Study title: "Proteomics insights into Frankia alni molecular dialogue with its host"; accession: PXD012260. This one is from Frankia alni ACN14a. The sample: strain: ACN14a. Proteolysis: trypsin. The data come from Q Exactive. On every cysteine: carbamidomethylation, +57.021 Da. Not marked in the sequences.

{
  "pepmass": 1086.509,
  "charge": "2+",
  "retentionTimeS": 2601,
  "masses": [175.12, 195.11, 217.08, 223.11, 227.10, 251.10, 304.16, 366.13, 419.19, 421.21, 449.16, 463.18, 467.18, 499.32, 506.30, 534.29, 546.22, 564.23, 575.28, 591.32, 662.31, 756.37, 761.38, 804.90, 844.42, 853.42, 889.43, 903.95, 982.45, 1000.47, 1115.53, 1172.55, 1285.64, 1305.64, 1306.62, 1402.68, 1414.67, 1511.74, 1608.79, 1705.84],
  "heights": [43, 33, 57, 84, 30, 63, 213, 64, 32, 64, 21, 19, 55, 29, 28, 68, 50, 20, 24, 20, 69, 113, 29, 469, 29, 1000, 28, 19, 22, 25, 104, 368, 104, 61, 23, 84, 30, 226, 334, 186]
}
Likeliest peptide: SYDTPPPEIGPEQVSGVDER
Confidence: confident
Elemental formula: C93H142N24O36 | Monoisotopic mass: 2171.0019 Da | Matched intensity: 94% | Bonds covered: 16 of 19 | Protein match: 2,3-bisphosphoglycerate-dependent phosphoglycerate mutase (gpmA, Q0RS35) | Taxon: Frankia alni
Peak assignments:
175.12  y1
304.16  y2
419.19  y3
575.28  y5
662.31  y6
761.38  y7
889.43  y8
1115.53  y10
1172.55  y11
1285.64  y12
1414.67  y13
1511.74  y14
756.37  y14(2+)
1608.79  y15
804.90  y15(2+)
1705.84  y16
853.42  y16(2+)
903.95  y17(2+)
251.10  b2
366.13  b3
467.18  b4
564.23  b5
1000.47  b9
844.42  y16-H2O(2+)
449.16  b4-H2O
546.22  b5-H2O
982.45  b9-H2O
223.11  a2
195.11  int. PP
217.08  int. DT
227.10  int. PE
421.21  int. PPPE
534.29  int. PPPEI
591.32  int. PPPEIG